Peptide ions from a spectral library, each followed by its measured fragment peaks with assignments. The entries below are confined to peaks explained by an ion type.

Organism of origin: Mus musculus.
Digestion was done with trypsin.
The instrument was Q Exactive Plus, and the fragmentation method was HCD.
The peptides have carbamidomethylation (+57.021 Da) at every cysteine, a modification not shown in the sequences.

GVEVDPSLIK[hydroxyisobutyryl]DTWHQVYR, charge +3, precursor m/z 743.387
102.055 ... 13 "Imm-E"; 110.071 ... 4 "Imm-H"; 129.103 ... 100 "a2+"
136.075 ... 4 "Imm-Y"; 157.098 ... 61 "b2+"; 159.092 ... 4 "Imm-W"
167.082 ... 13 "internal PS-H2O"; 175.119 ... 12 "y1+"; 183.113 ... 18 "internal SL-H2O"
185.093 ... 19 "internal PS"; 201.123 ... 16 "internal SL"; 211.108 ... 8 "internal VE-H2O"
213.088 ... 5 "internal DP"; 229.118 ... 5 "internal VE"; 280.167 ... 17 "internal PSL-H2O"
282.109 ... 15 "internal DPS-H2O"; 286.141 ... 27 "b3+"; 298.177 ... 21 "internal PSL"
300.120 ... 9 "internal DPS"; 300.229 ... 5 "internal IK[hydroxyisobutyryl]-CO"; 328.224 ... 5 "internal IK[hydroxyisobutyryl]"
338.183 ... 15 "y2+"; 411.262 ... 7 "internal PSLI"; 413.204 ... 8 "internal DPSL"
437.252 ... 9 "y3+"; 565.310 ... 16 "y4+"; 659.832 ... 14 "y9++"
702.373 ... 26 "y5+"; 716.374 ... 11 "y10++"; 716.876 ... 11 "y10++ 13C"
772.922 ... 10 "y11++"; 816.436 ... 5 "y12++"; 816.934 ... 7 "y12++ 13C"
855.961 ... 5 "y13-H2O++"; 864.960 ... 28 "y13++"; 888.453 ... 16 "y6+"
922.471 ... 5 "y14++"; 989.499 ... 30 "y7+"; 1104.529 ... 43 "y8+"
1318.659 ... 50 "y9+"; 1431.753 ... 21 "y10+"
Probability: 90%

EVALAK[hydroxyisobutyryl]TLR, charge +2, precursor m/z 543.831
102.055 ... 7 "a1+"; 157.134 ... 17 "internal AL-CO"; 158.093 ... 3 "y1-NH3+"
175.119 ... 23 "y1+"; 185.129 ... 8 "internal AL"; 187.145 ... 15 "internal TL-CO"
197.129 ... 3 "internal TL-H2O"; 201.124 ... 74 "a2+"; 211.109 ... 9 "b2-H2O+"
215.140 ... 5 "internal TL"; 229.119 ... 23 "b2+"; 271.179 ... 4 "y2-NH3+"
282.146 ... 10 "b3-H2O+"; 286.178 ... 3 "internal AK[hydroxyisobutyryl]"; 288.204 ... 7 "y2+"
300.158 ... 9 "b3+"; 372.225 ... 3 "y3-NH3+"; 385.247 ... 5 "y6-H2O++"
387.228 ... 4 "internal AK[hydroxyisobutyryl]T"; 389.251 ... 25 "y3+"; 394.257 ... 4 "y6++"
395.229 ... 5 "b4-H2O+"; 603.386 ... 36 "y4+"; 656.411 ... 5 "y5-H2O+"
674.422 ... 92 "y5+"; 787.506 ... 42 "y6+"; 858.545 ... 100 "y7+"
Probability: 90%

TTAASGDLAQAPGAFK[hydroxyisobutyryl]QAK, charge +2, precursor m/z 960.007
129.102 ... 4 "y1-H2O+"; 130.086 ... 5 "y1-NH3+"; 159.076 ... 4 "internal AS"
173.092 ... 4 "internal TA"; 185.093 ... 21 "b2-H2O+"; 200.103 ... 5 "internal AQ"
203.103 ... 8 "b2+"; 212.104 ... 4 "internal AAS-H2O"; 218.150 ... 4 "y2+"
226.119 ... 6 "internal APG"; 230.114 ... 5 "internal AAS"; 256.130 ... 31 "b3-H2O+"
260.088 ... 12 "internal SGD"; 274.140 ... 13 "b3+"; 327.167 ... 5 "b4-H2O+"
328.199 ... 4 "y3-H2O+"; 329.183 ... 8 "y3-NH3+"; 331.126 ... 7 "internal ASGD"
343.199 ... 7 "internal K[hydroxyisobutyryl]Q"; 345.180 ... 10 "b4+"; 346.213 ... 9 "y3+"
362.209 ... 7 "internal FK[hydroxyisobutyryl]"; 373.188 ... 9 "internal PGAF"; 490.267 ... 6 "internal FK[hydroxyisobutyryl]Q"
560.343 ... 21 "y4+"; 586.250 ... 6 "b7-H2O+"; 587.324 ... 14 "internal PGAFK[hydroxyisobutyryl]"
604.255 ... 7 "b7+"; 699.333 ... 5 "b8-H2O+"; 707.411 ... 14 "y5+"
715.383 ... 12 "internal PGAFK[hydroxyisobutyryl]Q"; 717.348 ... 4 "b8+"; 770.379 ... 5 "b9-H2O+"
778.446 ... 4 "y6+"; 835.474 ... 7 "y7+"; 915.503 ... 7 "y8-NH3+"
932.524 ... 100 "y8+"; 1003.560 ... 34 "y9+"; 1114.591 ... 16 "y10-NH3+"
1131.617 ... 6 "y10+"; 1202.657 ... 16 "y11+"; 1315.744 ... 4 "y12+"
Probability: 90%

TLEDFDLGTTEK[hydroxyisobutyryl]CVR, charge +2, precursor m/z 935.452
102.055 ... 3 "Imm-E"; 120.081 ... 18 "Imm-F"; 175.119 ... 15 "y1+"
187.145 ... 100 "a2+"; 215.140 ... 39 "b2+"; 227.067 ... 6 "internal ED-H2O"
235.109 ... 4 "internal DF-CO"; 243.134 ... 6 "internal LE"; 245.076 ... 11 "internal ED"
263.104 ... 10 "internal DF"; 274.188 ... 5 "y2+"; 326.172 ... 22 "b3-H2O+"
344.183 ... 7 "b3+"; 358.162 ... 9 "internal LED"; 378.132 ... 8 "internal DFD"
417.195 ... 4 "y3-NH3+"; 434.220 ... 9 "y3+"; 459.209 ... 11 "b4+"
507.173 ... 5 "internal EDFD"; 648.354 ... 18 "y4+"; 777.391 ... 7 "y5+"
878.439 ... 22 "y6+"; 979.495 ... 22 "y7+"; 1018.498 ... 9 "y8-H2O+"
1036.513 ... 92 "y8+"; 1149.596 ... 44 "y9+"; 1264.621 ... 35 "y10+"
1411.697 ... 13 "y11+"; 1526.730 ... 15 "y12+"; 1655.757 ... 4 "y13+"
1656.764 ... 7 "y13+ 13C"
Probability: 90%